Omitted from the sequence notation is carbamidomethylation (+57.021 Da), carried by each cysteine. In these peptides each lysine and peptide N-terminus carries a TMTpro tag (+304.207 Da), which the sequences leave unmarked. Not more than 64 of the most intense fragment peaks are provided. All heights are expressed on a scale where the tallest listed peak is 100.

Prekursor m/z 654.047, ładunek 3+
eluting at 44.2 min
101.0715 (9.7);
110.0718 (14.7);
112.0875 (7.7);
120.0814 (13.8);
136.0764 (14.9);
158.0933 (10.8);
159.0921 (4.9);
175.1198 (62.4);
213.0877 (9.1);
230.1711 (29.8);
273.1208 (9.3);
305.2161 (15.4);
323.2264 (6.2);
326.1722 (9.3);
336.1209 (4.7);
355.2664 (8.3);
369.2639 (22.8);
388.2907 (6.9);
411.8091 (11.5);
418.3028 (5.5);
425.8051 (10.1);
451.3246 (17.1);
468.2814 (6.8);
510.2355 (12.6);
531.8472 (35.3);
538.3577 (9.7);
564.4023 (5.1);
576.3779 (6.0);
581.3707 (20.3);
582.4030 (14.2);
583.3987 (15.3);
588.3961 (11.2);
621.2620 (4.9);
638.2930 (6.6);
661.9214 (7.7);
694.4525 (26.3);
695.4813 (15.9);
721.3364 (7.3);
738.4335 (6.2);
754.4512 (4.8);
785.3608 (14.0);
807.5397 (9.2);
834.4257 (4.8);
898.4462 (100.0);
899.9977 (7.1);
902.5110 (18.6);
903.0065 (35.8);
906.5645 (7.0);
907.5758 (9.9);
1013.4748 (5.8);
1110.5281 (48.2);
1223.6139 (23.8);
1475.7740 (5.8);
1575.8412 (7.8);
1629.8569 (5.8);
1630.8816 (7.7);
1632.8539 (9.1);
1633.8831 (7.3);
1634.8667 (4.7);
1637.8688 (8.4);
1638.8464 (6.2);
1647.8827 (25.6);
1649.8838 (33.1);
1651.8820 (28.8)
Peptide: KLPDIFQGYDR - firm, 99%
Modified residues: only the fixed ones
Chemical formula: C78[13C]14H144N18[15N]4O24
Monoisotopic mass: 1959.1075 Da
Explained intensity: 48%
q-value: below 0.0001
Protein: Protein FAM91A1 (Fam91a1, Q3UVG3)
Species: Mus musculus
Neutral mass: 1959.119 Da
Fragment matches:
  175.1198 y1
  510.2355 y4
  638.2930 y5
  785.3608 y6
  898.4462 y7
  1013.4748 y8
  1110.5281 y9
  1223.6139 y10
  369.2639 b1++
  425.8051 b2++
  531.8472 b4++
  661.9214 b6++
  158.0933 y1-NH3
  273.1208 y2-NH3
  621.2620 y5-NH3
  213.0877 internal PD
  326.1722 internal LPD
  336.1209 internal GYD
  101.0715 imm(Q)
  112.0875 imm(R-NH3)
  120.0814 imm(F)
  136.0764 imm(Y)
  305.2161 intact tag

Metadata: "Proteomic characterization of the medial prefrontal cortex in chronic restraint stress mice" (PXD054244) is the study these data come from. The origin of the sample is Mus musculus. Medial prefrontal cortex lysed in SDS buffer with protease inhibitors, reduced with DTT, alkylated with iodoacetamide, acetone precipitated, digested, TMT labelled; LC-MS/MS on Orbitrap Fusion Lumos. Digestion was done with trypsin. Instrument of acquisition: Orbitrap Fusion Lumos.